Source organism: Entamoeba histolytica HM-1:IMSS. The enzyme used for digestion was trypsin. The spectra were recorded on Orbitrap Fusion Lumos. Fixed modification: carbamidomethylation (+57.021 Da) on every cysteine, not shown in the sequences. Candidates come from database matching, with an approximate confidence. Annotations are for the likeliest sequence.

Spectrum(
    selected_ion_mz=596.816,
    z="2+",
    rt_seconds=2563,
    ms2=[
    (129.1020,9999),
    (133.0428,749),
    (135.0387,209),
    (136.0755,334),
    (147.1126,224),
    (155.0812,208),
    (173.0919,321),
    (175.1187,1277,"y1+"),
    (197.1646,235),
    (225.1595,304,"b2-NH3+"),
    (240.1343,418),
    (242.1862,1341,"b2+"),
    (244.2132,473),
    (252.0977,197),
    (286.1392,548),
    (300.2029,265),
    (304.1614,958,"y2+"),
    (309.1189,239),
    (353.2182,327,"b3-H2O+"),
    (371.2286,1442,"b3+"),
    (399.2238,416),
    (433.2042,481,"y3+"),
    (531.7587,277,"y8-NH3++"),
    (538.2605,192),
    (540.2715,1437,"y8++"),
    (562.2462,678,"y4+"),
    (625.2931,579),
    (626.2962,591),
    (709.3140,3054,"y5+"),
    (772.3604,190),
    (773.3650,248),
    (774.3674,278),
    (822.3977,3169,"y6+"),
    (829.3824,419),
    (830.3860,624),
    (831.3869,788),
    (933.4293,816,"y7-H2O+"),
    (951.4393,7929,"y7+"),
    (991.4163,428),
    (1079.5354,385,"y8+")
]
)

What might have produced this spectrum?
LKEIFEEER
Reliability: 0.99
Runners-up: none
Probably mixed in: EACGFSAYER (2+), giving y4+ (538.2605), y5+ (625.2931), y6+ (772.3604), y7+ (829.3824)